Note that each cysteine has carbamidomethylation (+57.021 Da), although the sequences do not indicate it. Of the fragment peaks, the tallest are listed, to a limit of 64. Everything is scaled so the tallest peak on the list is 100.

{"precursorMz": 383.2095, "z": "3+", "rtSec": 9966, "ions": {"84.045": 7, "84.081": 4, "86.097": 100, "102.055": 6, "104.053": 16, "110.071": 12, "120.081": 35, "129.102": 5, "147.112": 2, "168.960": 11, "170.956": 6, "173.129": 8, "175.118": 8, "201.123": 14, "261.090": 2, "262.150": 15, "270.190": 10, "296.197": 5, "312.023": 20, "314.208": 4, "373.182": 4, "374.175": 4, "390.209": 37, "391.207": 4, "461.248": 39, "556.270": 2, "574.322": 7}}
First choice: LSLMELAQSR
Posterior probability: 0.99
Modifications: none; Error: -0.0 ppm; Bond coverage: 7 of 9; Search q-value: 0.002; Precursor neutral mass: 1146.607 Da; Residues whose order the peaks leave open: L1-S2, M4-E5
Explained peaks: 84.05 Imm-E-H2O, 86.10 Imm-L/I, 102.06 Imm-E, 104.05 Imm-M, 173.13 a2+, 175.12 y1+, 201.12 b2+, 261.09 int(ME), 262.15 y2+, 296.20 b3-H2O+, 314.21 b3+, 373.18 y3-NH3+, 374.18 int(LME), 390.21 y3+, 461.25 y4+, 556.27 b5-H2O+, 574.32 y5+

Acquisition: The sample originates from Pseudomonas putida KT2440. Conditions of this sample: strain: PaW85 (KT2440 isogenic); material: whole cells; genotype: wild type; medium: M9 glucose + casamino acids; time: mid-log phase. Protein cleavage by trypsin. Instrument used: LTQ Orbitrap XL.